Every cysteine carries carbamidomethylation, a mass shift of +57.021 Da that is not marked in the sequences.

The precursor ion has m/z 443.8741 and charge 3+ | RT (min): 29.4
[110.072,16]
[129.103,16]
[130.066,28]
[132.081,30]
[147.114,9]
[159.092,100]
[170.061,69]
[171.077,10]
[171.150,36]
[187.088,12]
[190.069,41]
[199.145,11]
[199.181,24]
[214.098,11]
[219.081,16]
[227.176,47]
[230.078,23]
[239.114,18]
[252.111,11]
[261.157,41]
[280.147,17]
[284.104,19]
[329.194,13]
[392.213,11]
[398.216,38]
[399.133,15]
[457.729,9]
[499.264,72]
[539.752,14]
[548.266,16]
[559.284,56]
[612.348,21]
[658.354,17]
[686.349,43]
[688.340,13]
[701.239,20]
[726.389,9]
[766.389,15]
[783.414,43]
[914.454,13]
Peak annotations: Imm-W at 159.09, y4 at 499.26, y7 at 783.41, y2 at 261.16, y3 at 398.22, internal ND at 230.08, y5 at 612.35, b6-NH3 at 701.24, b2-NH3 at 284.10, internal TH at 239.11, y1-H2O at 129.10, Imm-H at 110.07, b3-NH3 at 399.13, y7-NH3 at 766.39, y8 at 914.45, internal HN at 252.11, y7++ at 392.21, y1 at 147.11, y6 at 726.39, y8++ at 457.73
Proposed peptide: WNDMGNITHNK (99%)
Formula: C56H84N18O18S; Monoisotopic mass: 1328.5932 Da; Error: +5.5 ppm; Explained intensity: 50%; Bond coverage: 8 of 10; From protein: Tyrosine-protein phosphatase non-receptor type 14 (PTPN14, Q15678); Location: 254-264

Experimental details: Species sampled: Homo sapiens. The proteins underwent trypsin digestion. Fragmentation was carried out by HCD.